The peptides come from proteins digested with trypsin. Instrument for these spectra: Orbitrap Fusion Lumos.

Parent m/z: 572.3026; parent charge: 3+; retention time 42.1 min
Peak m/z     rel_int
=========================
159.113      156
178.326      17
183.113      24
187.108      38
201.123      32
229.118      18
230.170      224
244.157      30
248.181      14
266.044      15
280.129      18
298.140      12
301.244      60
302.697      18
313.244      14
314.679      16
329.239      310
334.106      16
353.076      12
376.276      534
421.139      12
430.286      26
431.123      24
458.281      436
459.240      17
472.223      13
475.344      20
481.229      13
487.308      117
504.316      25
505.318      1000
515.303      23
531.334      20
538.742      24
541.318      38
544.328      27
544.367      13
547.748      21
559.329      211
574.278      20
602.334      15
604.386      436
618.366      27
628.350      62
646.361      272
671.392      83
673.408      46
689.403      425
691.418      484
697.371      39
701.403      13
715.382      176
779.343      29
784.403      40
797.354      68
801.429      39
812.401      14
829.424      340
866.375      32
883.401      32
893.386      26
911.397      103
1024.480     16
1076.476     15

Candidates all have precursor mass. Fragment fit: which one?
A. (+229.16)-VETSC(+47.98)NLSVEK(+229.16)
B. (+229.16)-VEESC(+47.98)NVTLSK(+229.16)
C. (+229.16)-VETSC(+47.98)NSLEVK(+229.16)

Answer: A

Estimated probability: 0.90
Explained peaks: 505.318 y2; 376.276 y1; 691.418 y4; 458.281 b2; 604.386 y3; 329.239 b1; 646.361 b4; 230.170 tag ion; 559.329 b3; 159.113 internal SV-CO; 487.308 y2-H2O; 911.397 b6; 797.354 b5; 628.350 b4-H2O; 301.244 a1; 673.408 y4-H2O; 541.318 b3-H2O; 187.108 internal SV; 883.401 a6; 201.123 internal LS; 244.157 y2-H2O^2; 779.343 b5-H2O; 618.366 a4; 430.286 a2; 893.386 b6-H2O; 183.113 internal LS-H2O; 531.334 a3; 229.118 internal VE; 302.697 y3^2; 1024.480 b7; 266.044 internal C(+47.98)N; 353.076 internal SC(+47.98)N